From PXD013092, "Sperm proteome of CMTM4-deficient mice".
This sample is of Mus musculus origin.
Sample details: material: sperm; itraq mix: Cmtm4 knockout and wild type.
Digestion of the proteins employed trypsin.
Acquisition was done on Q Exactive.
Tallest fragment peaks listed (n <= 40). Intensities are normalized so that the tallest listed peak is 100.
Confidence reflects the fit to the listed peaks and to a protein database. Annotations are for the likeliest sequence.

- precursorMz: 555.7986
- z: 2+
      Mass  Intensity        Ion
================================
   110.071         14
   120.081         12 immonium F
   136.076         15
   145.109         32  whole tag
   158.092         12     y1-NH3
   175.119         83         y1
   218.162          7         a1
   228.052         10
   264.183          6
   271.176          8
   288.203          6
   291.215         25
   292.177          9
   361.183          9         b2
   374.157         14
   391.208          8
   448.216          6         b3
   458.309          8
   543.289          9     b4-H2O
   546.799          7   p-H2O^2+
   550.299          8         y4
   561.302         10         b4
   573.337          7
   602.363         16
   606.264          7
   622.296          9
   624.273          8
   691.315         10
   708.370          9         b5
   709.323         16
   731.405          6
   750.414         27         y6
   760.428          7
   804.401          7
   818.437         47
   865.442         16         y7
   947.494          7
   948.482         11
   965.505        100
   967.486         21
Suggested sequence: (+144.10)-TN(+0.98)SLFIDR
Reliability: 0.99
Modifications: an iTRAQ 4-plex tag on the N-terminus and deamidation on N2; Molecular formula: C46[13C]3H79N12[15N]O16; Precursor mass error: -1.1 ppm; Bond coverage: 6 of 7; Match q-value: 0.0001; Source protein: Tektin-4 (Tekt4, Q149S1); Organism: Mus musculus; Precursor neutral mass: 1109.583 Da; Order not shown by the fragments: I6-D7